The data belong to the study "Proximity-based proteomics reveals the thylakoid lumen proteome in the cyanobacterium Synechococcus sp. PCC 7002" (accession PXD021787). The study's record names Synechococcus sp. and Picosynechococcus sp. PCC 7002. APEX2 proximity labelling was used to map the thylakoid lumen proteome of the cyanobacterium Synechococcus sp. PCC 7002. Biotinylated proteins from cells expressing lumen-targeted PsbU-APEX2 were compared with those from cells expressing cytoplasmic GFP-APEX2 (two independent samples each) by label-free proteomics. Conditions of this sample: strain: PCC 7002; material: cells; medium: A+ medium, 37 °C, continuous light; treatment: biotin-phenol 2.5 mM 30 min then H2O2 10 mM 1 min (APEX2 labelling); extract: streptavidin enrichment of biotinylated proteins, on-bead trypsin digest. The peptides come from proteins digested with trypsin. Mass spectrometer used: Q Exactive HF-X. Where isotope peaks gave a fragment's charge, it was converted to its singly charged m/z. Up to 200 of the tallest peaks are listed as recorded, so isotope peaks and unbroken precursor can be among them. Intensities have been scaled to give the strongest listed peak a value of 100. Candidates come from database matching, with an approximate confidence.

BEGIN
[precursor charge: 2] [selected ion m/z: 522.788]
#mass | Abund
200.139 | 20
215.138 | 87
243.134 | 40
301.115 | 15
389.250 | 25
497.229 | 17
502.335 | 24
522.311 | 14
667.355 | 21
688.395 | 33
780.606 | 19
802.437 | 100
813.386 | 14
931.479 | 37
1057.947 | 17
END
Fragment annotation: 389.250 y3 +TLR, 502.335 y4 +I, 688.395 y6 +GE, 802.437 y7 +N, 931.479 y8 +E, 243.134 b2 +LE, 215.138 a2, 301.115 internal ENG
Match: LENGEITLR
Match probability: 99%
Competing matches: none found
Modified residues: none; Monoisotopic mass: 1043.5611 Da; Bonds covered: 5 of 8; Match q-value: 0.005; Measured neutral mass: 1043.561 Da